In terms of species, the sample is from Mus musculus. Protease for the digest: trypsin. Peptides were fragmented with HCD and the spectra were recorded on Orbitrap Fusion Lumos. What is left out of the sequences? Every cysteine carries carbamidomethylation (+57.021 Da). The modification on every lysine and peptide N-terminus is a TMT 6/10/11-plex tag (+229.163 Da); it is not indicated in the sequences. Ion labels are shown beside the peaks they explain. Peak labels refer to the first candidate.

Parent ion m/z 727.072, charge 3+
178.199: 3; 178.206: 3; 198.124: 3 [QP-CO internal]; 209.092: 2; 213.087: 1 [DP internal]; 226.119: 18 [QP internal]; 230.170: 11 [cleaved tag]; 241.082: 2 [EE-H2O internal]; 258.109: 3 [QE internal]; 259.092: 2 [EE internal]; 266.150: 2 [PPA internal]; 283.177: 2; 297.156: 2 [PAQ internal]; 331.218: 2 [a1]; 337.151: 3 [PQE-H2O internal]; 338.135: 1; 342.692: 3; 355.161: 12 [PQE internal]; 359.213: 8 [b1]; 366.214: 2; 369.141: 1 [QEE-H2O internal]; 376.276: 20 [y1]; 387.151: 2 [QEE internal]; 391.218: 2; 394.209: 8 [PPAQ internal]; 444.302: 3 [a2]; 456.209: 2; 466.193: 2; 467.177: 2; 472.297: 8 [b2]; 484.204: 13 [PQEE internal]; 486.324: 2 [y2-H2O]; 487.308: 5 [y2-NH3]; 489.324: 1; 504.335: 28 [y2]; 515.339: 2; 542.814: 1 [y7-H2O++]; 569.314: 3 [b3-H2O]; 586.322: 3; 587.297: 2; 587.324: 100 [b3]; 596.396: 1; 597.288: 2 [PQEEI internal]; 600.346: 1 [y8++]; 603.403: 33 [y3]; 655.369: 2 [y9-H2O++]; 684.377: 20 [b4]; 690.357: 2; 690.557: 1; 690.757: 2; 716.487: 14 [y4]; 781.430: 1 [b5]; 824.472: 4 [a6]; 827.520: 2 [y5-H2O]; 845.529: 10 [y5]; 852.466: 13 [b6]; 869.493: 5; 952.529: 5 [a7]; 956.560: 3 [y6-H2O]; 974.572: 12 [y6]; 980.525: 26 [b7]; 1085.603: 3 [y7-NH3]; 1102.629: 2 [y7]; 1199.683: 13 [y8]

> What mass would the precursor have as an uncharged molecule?
From (m/z − 1.00728) × 3 we get 2178.194 Da.

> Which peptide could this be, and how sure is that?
{"EIDPPAQPQEEIVQK": "99%"}

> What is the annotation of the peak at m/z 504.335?
Ion y2 is the peak at m/z 504.335: the last 2 residues (QK), charge 1+.